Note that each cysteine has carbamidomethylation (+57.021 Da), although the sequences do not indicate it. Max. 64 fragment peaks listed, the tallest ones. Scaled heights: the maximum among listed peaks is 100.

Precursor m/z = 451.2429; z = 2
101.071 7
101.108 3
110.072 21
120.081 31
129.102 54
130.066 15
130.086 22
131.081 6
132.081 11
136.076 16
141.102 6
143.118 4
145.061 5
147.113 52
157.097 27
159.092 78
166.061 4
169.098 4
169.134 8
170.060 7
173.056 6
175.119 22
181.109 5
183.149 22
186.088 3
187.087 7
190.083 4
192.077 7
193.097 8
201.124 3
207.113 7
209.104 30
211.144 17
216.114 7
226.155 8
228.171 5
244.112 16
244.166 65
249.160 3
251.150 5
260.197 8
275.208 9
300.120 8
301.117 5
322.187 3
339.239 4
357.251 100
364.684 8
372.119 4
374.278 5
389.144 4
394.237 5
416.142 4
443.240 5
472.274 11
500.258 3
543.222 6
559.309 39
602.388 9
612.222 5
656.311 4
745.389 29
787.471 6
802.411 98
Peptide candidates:
* VGWSDPIK | 99%
Modified residues: none
Mass error: +0.8 ppm
Intensity explained: 58%
Bond coverage: 7 of 7
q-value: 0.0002
Protein match: Ketoreductase domain-containing protein (A0A8R1WJE0)
Observed mass: 900.471 Da
Marked peaks: 147.113: y1 | 260.197: y2 | 357.251: y3 | 472.274: y4 | 559.309: y5 | 745.389: y6 | 802.411: y7 | 157.097: b2 | 130.086: y1-NH3 | 339.239: y3-H2O | 364.684: y6-NH3 2+ | 129.102: a2 | 183.149: PI-CO internal | 211.144: PI internal | 300.120: SDP internal | 389.144: WSD internal | 101.108: imm K | 159.092: imm W

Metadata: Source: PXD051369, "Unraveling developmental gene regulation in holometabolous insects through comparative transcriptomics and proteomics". Species of origin: Bombyx mori. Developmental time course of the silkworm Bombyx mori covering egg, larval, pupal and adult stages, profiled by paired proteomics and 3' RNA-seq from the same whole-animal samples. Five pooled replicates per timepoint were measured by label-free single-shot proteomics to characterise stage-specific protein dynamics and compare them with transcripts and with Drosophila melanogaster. Recorded for this sample: material: whole animal; time: egg, freshly laid (white); stage: egg. The peptides come from proteins digested with trypsin. For these measurements the instrument was Orbitrap Exploris 480 and fragmentation was done by HCD.